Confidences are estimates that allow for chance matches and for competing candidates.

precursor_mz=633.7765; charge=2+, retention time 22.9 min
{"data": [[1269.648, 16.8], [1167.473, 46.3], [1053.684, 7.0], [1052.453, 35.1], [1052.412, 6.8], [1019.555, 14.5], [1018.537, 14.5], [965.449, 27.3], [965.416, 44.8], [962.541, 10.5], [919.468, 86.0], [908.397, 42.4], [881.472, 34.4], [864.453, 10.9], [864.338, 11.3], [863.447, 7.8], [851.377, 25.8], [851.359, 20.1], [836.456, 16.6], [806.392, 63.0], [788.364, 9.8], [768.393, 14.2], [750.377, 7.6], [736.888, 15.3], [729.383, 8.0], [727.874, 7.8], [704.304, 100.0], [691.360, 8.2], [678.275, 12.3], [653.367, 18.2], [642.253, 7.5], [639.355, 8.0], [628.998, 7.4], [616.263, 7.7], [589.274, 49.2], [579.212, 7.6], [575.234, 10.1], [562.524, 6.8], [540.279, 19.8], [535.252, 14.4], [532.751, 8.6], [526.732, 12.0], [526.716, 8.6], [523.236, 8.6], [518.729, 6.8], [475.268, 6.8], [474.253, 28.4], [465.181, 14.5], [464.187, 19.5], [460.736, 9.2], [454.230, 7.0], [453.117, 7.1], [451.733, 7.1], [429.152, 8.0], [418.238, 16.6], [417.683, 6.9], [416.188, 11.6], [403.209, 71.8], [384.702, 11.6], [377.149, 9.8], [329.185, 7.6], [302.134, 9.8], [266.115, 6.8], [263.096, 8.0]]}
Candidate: VDSGGFDDAPMR (confidence 99%)
Mods: none | Formula: C52H79N15O20S | Monoisotopic mass: 1265.5347 Da | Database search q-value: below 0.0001 | Protein match: Cyclic beta 1-2 glucan synthetase (BruAb1_0108, Q57FR0) | Location: 1545-1556 | Organism: Brucella abortus | Neutral mass: 1265.538 Da | Order not shown by the fragments: P10-R12
Ions assigned: y6 = 704.304, y3 = 403.209, y5 = 589.274, y11 = 1167.473, y9 = 965.416, y8 = 908.397, y10 = 1052.453, y4 = 474.253, y7 = 851.377, b7 = 678.275, y10++ = 526.732, b9 = 864.338, y11-H2O++ = 575.234, b3 = 302.134, int. GGFD = 377.149, y7-NH3++ = 417.683
Looks chimeric with: EVAKPNELVLDDETAKK (3+, m/z 633.67): y6 = 691.360, b7 = 768.393, y7 = 806.392, b8 = 881.472, y9 = 1018.537

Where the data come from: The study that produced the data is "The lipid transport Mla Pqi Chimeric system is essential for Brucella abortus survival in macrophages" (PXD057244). The material is from Brucella abortus. Digested with trypsin. Source instrument: timsTOF Pro.